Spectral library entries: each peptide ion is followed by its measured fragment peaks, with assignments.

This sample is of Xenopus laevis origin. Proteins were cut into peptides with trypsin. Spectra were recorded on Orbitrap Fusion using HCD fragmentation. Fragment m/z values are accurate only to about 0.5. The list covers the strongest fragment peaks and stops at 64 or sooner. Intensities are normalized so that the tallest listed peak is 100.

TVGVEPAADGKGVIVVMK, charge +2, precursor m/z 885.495
129.09/33 (y1-H2O)
136.09/13
147.19/26 (y1)
157.11/15
173.24/29 (a2)
175.04/10
201.09/35 (b2)
215.17/12
244.22/16
258.20/43 (b3)
278.25/24 (y2)
286.18/14
312.13/11
329.16/27 (a4)
357.15/16 (b4)
369.16/12
377.21/12 (y3)
388.87/11
403.18/8
458.36/13 (a5 or y4-H2O)
468.16/28
476.20/12 (y4)
486.22/20 (b5)
487.04/10
540.17/10
554.42/8
633.91/9
643.06/79 (y13²⁺)
663.32/11
697.28/9
698.28/32
707.60/39 (y14²⁺)
727.01/12
745.41/14 (y7)
774.54/12
785.65/35 (y16²⁺)
795.32/12
867.47/15
868.32/18
894.56/18
908.56/20
909.49/11
930.65/27 (y9)
933.38/9
958.82/10
1007.46/19 (b11-H2O)
1008.57/15 (b11-H2O iso1)
1019.61/11
1038.44/11
1045.62/20 (y10)
1087.18/10
1108.48/10
1271.05/13
1284.71/100 (y13)
1285.73/66 (y13 iso1)
1286.79/18
1296.12/9
1297.06/11
1343.38/10
1395.75/9 (y14-H2O)
1413.81/29 (y14)
1414.75/14 (y14 iso1)
1500.70/8
1570.00/9 (y16)
Confidence: confident

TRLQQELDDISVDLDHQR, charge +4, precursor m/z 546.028
129.09/47
130.06/23
147.02/30
159.08/47
175.04/33 (y1)
199.13/20
201.08/49
229.08/23
231.10/30
241.18/40
242.13/26
258.19/48 (b2)
305.68/35
330.33/23
343.15/42 (a3)
344.11/52
370.12/27
371.17/30 (b3)
413.06/27
440.21/76 (y3)
441.42/42
485.32/99 (y8²⁺)
486.26/29
499.19/78 (b4)
500.27/39
516.21/27
541.75/37
555.16/40 (y4)
599.32/34 (y10²⁺)
627.26/67 (b5)
628.25/33 (b5 iso1)
656.48/18 (y11²⁺)
657.34/32
668.25/42 (y5)
669.35/25
739.25/27 (b6-NH3)
756.27/77 (b6)
757.37/67
758.44/24
783.26/84 (y6)
784.25/54 (y6 iso1)
823.41/9
842.01/10 (y14²⁺)
866.48/9
872.93/8
882.38/41 (y7)
883.33/24 (y7 iso1)
906.66/8
910.62/9
951.47/16 (y8-H2O)
969.38/100 (y8)
970.34/69 (y8 iso1)
971.31/25
1043.28/4
1050.33/4
1082.53/11 (y9)
1083.47/9 (y9 iso1)
1086.43/5
1099.50/12 (b9)
1100.42/7 (b9 iso1)
1101.60/4
1139.59/4
1312.68/4 (y11)
1313.53/6
Confidence: confident

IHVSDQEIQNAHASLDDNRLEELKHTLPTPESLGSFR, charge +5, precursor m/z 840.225
129.04/12
166.01/36
199.02/13
209.10/12
223.19/11
234.13/35
237.04/13
251.07/78 (b2)
252.08/20
350.18/38 (b3)
373.10/13
405.19/13 (b7²⁺)
446.65/15 (y8²⁺)
466.19/10 (y4)
489.13/8
558.97/9
571.94/9
573.15/8
579.18/8 (y5)
618.04/16
648.50/12
651.60/14
653.39/14
666.00/22
667.24/20
745.35/22
749.51/34
769.22/22
776.10/20
777.72/21
798.50/20
818.51/22
837.21/30
892.32/40 (y8)
893.41/31
919.81/22
937.07/23
959.18/24
962.82/41
988.03/44 (y26³⁺)
993.00/23
1050.53/16 (b9)
1087.36/15
1090.43/100 (y10)
1091.39/87 (y10 iso1)
1092.67/52 (y29³⁺)
1094.46/15
1130.36/11 (y30³⁺)
1130.96/23
1141.74/13
1150.09/10
1153.29/11
1189.94/10
1203.51/21 (y11)
1205.53/12
1220.20/11 (y21²⁺)
1253.07/11
1254.16/11
1304.65/10 (y12)
1305.65/9 (y12 iso1)
1315.07/8 (b23²⁺)
1369.59/8 (b24-H2O²⁺)
1372.86/8
1413.93/9
Confidence: confident